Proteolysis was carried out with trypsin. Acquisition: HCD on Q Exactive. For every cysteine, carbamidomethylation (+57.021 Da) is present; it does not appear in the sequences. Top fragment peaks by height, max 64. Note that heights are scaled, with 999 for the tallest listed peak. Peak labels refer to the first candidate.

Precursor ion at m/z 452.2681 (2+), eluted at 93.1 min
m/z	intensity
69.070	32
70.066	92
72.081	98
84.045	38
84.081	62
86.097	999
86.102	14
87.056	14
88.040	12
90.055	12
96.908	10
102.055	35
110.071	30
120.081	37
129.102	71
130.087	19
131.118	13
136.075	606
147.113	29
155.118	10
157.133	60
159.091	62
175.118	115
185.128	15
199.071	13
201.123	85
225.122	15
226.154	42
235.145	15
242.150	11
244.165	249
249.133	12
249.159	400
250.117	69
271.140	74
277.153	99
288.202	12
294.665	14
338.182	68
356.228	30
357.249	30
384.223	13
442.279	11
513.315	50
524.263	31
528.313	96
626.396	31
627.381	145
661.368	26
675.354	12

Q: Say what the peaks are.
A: 147.113 y1; 244.165 y2; 357.249 y3; 528.313 y5; 627.381 y6; 277.153 b2; 129.102 y1-18; 130.087 y1-17; 226.154 y2-18; 249.159 a2; 271.140 internal VGN; 384.223 internal VGNL; 70.066 Imm-P; 72.081 Imm-V; 84.081 Imm-K-17; 86.097 Imm-L/I; 87.056 Imm-N; 136.075 Imm-Y

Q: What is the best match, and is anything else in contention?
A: LYVGNLPK (0.98)

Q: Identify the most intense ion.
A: mz=86.097; ion=Imm-L/I; description=the immonium ion of leucine or isoleucine

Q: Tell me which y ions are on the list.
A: y1, y2, y3, y5 and y6.

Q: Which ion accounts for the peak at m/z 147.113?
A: m/z 147.113, ion y1, the last residue (K), charge 1+.

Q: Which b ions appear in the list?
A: b2.